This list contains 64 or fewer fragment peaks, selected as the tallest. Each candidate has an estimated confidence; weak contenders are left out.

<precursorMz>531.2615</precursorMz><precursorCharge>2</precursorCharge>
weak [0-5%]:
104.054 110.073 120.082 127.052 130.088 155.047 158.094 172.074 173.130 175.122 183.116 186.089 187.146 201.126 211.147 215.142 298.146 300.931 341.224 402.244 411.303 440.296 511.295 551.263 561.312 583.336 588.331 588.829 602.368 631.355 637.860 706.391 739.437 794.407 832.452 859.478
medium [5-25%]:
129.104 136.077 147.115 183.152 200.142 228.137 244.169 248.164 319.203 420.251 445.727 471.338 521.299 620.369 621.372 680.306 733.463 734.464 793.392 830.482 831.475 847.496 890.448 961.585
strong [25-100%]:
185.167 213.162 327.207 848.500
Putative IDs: {"GNPIENS[+27.9949]FR": "tentative, 40%"}
Neutral mass: 1060.508 Da
Ions assigned:
y5: 680.31
y7^2+: 445.73
y7: 890.45
y6: 793.39
y1: 175.12
F immonium: 120.08
b2: 172.07
y4: 551.26
b2-NH3: 155.05
y1-NH3: 158.09

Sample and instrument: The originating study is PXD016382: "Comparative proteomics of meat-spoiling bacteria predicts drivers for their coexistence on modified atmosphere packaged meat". Conditions of this sample: material: bacterial cells; medium: meat simulation medium; time: exponential growth phase. Digestion protease: trypsin. The fragmentation method was HCD, and the measurements were made on Q Exactive HF-X.